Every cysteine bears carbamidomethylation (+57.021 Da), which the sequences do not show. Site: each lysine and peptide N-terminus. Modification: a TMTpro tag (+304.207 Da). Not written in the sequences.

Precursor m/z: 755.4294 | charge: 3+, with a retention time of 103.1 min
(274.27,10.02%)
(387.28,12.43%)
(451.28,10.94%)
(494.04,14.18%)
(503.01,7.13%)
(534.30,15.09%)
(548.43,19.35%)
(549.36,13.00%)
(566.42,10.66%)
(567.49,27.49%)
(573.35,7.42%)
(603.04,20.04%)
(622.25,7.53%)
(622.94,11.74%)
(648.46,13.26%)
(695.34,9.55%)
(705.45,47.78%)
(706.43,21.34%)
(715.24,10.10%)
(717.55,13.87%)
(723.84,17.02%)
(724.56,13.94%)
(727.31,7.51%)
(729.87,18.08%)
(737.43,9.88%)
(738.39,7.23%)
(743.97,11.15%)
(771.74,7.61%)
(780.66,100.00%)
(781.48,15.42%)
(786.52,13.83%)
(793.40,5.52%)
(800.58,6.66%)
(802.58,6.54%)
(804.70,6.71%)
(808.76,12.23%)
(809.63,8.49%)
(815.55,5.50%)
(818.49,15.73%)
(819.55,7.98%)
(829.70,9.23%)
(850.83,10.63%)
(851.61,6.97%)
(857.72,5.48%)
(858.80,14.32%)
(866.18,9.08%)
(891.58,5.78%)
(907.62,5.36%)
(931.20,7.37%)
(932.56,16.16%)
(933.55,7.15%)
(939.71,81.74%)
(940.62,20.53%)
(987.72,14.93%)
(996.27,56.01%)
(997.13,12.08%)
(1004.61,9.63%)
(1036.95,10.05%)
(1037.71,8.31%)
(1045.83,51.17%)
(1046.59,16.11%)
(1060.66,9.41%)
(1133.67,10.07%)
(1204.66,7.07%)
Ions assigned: y2 +VR = 274.27; y3 +I = 387.28; y4 +F = 534.30; y5 +N = 648.46; y6 +G = 705.45; y7 +L = 818.49; y8 +N = 932.56; y9 +Q = 1060.66; y10++ +A = 566.42; b3 +LWI = 717.55; b4 +S = 804.70; b5 +S = 891.58; b6 +L = 1004.61; b7 +E = 1133.67; b8 +A = 1204.66; b8++ = 603.04; b10++ +QN = 723.84; b11++ +L = 780.66; b13++ +GN = 866.18; b14++ +F = 939.71; b15++ +I = 996.27; b16++ +V = 1045.83; b4-H2O = 786.52; y6 13C = 706.43; y7 13C = 819.55; y8 13C = 933.55
Peptide candidates:
- LWISSLEAQNLGNFIVR	confident
Mods: only the fixed ones; Molecular formula: C98[13C]7H167N25[15N]2O28; Bonds covered: 14 of 16; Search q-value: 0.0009; Source protein: Regulator of G-protein signaling 9 (RGS9, O75916); Position in protein: 63-79; Species: Homo sapiens; Precursor neutral mass: 2263.266 Da; Order not shown by the fragments: L1-I3

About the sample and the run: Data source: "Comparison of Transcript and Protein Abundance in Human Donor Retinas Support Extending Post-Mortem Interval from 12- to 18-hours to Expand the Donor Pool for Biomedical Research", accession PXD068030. Taxon: Homo sapiens. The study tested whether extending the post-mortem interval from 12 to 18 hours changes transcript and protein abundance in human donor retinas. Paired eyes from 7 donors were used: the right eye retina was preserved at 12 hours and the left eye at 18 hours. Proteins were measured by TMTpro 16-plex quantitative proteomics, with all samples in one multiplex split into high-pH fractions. The sample: material: retina (macular punch inferior to fovea); mixed in multiplex: post-mortem interval 12 h and 18 h, 7 donors; fraction: high pH fraction 33% acetonitrile. Enzyme used for proteolysis: trypsin. Acquisition: CID on Orbitrap Eclipse. The fragment scans are low resolution (about ±0.5 m/z).